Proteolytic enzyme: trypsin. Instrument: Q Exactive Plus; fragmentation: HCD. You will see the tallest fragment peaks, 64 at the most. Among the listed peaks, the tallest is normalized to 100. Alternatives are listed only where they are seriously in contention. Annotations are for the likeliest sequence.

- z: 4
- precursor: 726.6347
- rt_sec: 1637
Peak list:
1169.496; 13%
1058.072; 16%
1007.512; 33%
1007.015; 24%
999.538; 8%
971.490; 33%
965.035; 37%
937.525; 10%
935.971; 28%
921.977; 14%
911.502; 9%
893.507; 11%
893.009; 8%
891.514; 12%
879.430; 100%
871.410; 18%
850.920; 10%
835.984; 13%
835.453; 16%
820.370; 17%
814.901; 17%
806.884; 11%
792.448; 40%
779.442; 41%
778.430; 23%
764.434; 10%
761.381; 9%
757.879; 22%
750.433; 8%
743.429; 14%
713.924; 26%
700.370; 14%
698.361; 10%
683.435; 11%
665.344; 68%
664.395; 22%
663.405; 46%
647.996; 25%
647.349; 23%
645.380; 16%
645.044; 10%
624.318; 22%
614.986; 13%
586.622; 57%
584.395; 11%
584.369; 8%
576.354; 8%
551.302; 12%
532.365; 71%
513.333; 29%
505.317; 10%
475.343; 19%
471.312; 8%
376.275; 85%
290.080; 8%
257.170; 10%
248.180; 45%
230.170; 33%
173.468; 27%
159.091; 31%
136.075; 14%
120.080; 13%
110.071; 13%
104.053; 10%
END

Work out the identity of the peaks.
b15^2+ 879.43; y1 376.28; y3 532.37; b15^3+ 586.62; y4 663.41; y5 792.45; b17^2+ 971.49; b18^2+ isotope 1007.51; whole tag 230.17; immonium W 159.09; b16^2+ 935.97; b17^3+ 648.00; b18^2+ 1007.02; b13^2+ 757.88; b16^3+ 624.32; y2 475.34; b12^2+ 700.37; immonium H 110.07; y6 891.51; b4 584.40; b14^2+ 850.92; immonium M 104.05; b3 471.31

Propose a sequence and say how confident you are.
[+229.1629]-AGLIPGSHNHGEDWGLAAVEMGVK[+229.1629] 99%
Likely interfering peptide: [+229.1629]-ESDQMYADVFSTAEK[+229.1629]/3 at m/z 727.02, with y2 505.32; y3 576.35; y5 764.43; b5 820.37; y6 911.50; b8 1169.50